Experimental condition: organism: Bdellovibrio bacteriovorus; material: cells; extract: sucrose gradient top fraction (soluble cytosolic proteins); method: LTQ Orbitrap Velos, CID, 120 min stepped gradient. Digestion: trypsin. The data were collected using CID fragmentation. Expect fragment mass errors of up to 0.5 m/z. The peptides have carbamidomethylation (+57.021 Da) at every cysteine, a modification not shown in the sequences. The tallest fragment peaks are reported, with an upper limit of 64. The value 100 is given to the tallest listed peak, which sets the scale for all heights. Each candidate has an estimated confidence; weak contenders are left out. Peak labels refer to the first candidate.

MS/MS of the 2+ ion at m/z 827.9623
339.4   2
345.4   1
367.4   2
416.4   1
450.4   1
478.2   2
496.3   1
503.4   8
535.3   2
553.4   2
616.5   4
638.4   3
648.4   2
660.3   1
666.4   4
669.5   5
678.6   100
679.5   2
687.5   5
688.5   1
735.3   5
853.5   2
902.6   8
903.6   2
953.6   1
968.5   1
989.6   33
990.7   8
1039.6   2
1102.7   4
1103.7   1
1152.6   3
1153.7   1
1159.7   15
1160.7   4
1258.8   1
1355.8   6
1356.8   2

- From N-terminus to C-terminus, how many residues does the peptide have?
  18 residues in total.

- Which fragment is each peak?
  503.4: y5+
616.5: y6+
687.5: y7+
902.6: y10+
989.6: y11+
1102.7: y12+
1159.7: y13+
1355.8: y15+
678.6: y15++
496.3: b5+
553.4: b6+
666.4: b7+
1039.6: b12+
1152.6: b13+
535.3: b6-H2O+
648.4: b7-H2O+
638.4: a7+
688.5: y7+ 13C
903.6: y10+ 13C
990.7: y11+ 13C
1103.7: y12+ 13C
1153.7: b13+ 13C
1160.7: y13+ 13C
1356.8: y15+ 13C

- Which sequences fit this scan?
  1. EGIPVGISSGAAISAGLR, probability 0.99